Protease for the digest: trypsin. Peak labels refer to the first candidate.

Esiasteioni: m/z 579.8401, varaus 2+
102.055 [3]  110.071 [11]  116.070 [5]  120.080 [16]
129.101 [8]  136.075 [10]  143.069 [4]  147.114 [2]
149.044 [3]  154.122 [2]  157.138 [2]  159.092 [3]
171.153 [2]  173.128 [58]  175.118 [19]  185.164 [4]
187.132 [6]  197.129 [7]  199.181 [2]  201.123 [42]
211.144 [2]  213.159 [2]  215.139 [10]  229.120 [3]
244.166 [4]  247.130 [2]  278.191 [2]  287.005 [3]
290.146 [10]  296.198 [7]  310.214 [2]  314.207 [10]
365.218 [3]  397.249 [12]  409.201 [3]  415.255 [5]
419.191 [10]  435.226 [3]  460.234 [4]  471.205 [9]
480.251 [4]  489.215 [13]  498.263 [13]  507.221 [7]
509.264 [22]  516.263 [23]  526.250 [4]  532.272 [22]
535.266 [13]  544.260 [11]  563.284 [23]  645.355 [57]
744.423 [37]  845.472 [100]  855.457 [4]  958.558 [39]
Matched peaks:
102.055: immonium E
173.128: a2
175.118: y1
185.164: int. VL-CO
197.129: int. IT-H2O
201.123: b2
213.159: int. VL
215.139: int. IT
290.146: y2
296.198: b3-H2O
314.207: b3
415.255: b4
419.191: y3
532.272: y4
645.355: y5
744.423: y6
845.472: y7
958.558: y8
Plausible peptides: {"SLITVLLEDR": 0.99}
Mods: none; Chemical formula: C51H91N13O17; Explained intensity: 63%; Neutral mass: 1157.666 Da